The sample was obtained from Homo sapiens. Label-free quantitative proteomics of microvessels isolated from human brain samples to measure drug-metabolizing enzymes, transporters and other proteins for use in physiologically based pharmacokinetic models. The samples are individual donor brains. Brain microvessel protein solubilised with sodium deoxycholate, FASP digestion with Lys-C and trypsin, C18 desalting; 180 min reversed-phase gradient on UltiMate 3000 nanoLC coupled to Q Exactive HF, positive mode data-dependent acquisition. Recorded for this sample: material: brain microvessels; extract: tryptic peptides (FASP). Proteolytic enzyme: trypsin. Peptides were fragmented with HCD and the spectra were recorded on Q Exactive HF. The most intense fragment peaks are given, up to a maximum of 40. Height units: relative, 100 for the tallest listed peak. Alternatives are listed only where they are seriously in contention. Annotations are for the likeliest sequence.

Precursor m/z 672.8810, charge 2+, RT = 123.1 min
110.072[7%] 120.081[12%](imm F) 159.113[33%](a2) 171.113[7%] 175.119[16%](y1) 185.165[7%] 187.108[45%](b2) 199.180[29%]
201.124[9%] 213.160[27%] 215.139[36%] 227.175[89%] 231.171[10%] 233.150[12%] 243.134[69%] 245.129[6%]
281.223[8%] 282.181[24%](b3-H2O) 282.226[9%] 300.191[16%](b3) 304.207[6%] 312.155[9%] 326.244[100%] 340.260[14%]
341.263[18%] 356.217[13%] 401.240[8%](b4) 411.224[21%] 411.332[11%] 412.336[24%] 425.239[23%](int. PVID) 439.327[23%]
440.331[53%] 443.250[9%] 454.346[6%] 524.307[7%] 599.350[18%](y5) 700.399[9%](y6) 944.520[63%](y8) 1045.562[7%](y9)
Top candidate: SVLTPFTPVIDR - confident, 99%
Modifications: none
Molecular formula: C62H101N15O18
Backbone bonds with an ion: 6 of 11
Species: Homo sapiens